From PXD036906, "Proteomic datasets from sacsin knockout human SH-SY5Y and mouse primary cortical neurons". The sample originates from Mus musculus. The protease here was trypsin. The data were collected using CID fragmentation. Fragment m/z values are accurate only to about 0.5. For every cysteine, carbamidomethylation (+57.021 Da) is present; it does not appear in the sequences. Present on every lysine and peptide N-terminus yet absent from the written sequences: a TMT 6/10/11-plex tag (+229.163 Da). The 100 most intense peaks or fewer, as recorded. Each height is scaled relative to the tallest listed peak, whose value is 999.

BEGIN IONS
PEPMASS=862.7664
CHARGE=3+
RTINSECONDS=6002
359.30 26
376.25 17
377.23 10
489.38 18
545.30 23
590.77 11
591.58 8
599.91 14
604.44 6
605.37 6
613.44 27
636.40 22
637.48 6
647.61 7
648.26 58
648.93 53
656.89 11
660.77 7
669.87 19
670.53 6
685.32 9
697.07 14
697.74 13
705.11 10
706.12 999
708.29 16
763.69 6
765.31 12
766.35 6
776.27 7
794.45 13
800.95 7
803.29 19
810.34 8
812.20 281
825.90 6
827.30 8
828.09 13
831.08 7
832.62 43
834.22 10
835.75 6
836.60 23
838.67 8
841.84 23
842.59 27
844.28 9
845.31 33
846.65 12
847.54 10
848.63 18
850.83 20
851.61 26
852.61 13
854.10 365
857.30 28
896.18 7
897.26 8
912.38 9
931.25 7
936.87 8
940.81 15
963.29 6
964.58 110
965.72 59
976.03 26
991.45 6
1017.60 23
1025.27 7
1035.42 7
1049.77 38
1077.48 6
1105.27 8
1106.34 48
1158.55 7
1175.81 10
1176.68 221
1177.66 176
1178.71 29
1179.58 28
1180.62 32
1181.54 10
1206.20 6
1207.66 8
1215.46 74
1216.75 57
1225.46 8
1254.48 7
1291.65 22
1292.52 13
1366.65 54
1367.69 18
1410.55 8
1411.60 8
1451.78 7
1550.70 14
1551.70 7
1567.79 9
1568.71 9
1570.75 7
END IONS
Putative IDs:
1. FGGNCVCRDDPDLGSAFLK	0.99
Modifications: only the fixed ones
Chemical formula: C106[13C]8H178N28[15N]2O34S2
Monoisotopic mass: 2585.2772 Da
Explained intensity: 57%
Bonds covered: 7 of 18
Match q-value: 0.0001
Organism: Mus musculus
Order not fixed by the main ion series: F1-R8, P11-D12, G14-A16, L18-K19
What each peak is: 706.12 (b10^2), 812.20 (b12^2), 1176.68 (y9), 1177.66 (y9+i), 964.58 (y7), 965.72 (y7+i), 648.26 (b9^2), 1049.77 (b17^2), 1180.62 (b8), 359.30 (y1-17), 851.61 (y6), 976.03 (b16^2), 636.40 (y3), 1291.65 (y10), 1292.52 (y10+i), 852.61 (y6+i), 1181.54 (b8+i), 637.48 (y3+i)